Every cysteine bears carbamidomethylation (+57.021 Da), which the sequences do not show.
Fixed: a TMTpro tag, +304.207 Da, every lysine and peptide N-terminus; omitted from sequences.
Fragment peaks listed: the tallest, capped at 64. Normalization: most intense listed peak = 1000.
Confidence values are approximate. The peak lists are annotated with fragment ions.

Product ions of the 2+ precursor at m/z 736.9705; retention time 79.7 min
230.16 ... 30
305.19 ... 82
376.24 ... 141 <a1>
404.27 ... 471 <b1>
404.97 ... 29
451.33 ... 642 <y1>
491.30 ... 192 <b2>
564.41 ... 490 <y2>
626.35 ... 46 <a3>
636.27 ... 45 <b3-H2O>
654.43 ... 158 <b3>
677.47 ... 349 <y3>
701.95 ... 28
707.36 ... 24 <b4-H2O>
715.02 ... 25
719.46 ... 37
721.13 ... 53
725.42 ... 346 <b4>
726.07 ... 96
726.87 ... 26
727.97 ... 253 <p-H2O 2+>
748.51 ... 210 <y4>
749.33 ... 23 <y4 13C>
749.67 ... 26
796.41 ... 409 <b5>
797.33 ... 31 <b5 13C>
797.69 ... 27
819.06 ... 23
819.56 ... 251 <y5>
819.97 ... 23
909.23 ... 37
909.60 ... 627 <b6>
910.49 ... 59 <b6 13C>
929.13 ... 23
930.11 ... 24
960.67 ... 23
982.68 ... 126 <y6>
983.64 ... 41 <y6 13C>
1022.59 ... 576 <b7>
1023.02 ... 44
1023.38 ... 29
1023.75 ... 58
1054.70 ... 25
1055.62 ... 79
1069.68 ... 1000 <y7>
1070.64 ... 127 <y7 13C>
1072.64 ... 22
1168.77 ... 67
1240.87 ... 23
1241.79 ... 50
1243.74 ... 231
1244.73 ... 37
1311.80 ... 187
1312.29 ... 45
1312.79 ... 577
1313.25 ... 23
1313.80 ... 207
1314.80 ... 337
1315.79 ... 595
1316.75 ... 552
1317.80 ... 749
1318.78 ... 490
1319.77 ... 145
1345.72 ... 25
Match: VSYAALLK
Confidence: 99%
PTMs: only the fixed ones | Theoretical neutral mass: 1471.9259 Da | Backbone bonds with an ion: 7 of 7 | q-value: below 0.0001 | Protein: Peptide methionine sulfoxide reductase MsrA (msrA, A0A291QEF7) | Species: Streptomyces formicae

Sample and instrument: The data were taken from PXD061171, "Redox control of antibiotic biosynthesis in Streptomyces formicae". Species sampled: Streptomyces formicae. Enzyme used for proteolysis: trypsin. MS2 spectra: CID, acquired on Orbitrap Eclipse. Fragment m/z values are accurate only to about 0.5.